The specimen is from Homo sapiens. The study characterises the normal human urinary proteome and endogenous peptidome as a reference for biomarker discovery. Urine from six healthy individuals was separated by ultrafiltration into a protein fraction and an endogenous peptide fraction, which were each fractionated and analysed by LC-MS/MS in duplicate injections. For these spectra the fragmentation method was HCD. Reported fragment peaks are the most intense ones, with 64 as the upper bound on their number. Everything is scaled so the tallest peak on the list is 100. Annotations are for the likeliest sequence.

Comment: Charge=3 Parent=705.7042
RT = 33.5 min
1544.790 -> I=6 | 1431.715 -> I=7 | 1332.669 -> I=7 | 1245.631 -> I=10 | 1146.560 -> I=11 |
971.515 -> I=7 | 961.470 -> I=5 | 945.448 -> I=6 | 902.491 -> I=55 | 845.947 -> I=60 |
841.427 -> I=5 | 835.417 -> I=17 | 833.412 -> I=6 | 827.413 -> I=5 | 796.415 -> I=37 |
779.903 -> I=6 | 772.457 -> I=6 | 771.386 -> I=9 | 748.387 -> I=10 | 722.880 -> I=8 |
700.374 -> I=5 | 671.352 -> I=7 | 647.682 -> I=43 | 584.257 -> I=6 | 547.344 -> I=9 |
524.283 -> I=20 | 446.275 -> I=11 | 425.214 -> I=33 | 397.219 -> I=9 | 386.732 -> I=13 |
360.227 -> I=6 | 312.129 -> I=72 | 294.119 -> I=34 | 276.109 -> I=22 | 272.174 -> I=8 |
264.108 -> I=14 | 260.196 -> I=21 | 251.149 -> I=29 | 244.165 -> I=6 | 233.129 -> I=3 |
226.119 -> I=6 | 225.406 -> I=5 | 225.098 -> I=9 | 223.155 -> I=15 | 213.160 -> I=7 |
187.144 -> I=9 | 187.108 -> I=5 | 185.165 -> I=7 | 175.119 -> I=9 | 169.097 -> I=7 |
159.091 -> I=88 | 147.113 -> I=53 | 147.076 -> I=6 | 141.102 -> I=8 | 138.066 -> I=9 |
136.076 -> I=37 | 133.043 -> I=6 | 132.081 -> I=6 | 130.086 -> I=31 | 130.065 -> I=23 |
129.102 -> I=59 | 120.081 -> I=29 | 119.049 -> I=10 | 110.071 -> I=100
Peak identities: 147.113 = y1, 260.196 = y2, 446.275 = y3, 722.880 = y11 2+, 796.415 = y12 2+, 845.947 = y13 2+, 902.491 = y14 2+, 647.682 = y15 3+, 312.129 = b3, 425.214 = b4, 524.283 = b5, 671.352 = b6, 771.386 = b13 2+, 835.417 = b14 2+, 129.102 = y1-H2O, 130.086 = y1-NH3, 294.119 = b3-H2O, 147.076 = a2, 397.219 = a4, 185.165 = internal-LV-CO, 213.160 = internal-LV, 223.155 = internal-HL-CO, 225.098 = internal-SH, 251.149 = internal-HL, 360.227 = internal-LVF, 110.071 = imm(H), 120.081 = imm(F), 159.091 = imm(W)
Proposed peptide: SSHLVFINTREEQQWIK (prob. 99%)
PTMs: none
Molecular formula: C95H147N27O28
Calculated mass: 2114.0909 Da
Bonds covered: 9 of 16
Taxon: Homo sapiens
Precursor neutral mass: 2114.091 Da
Residues the ladder does not order: I7-Q13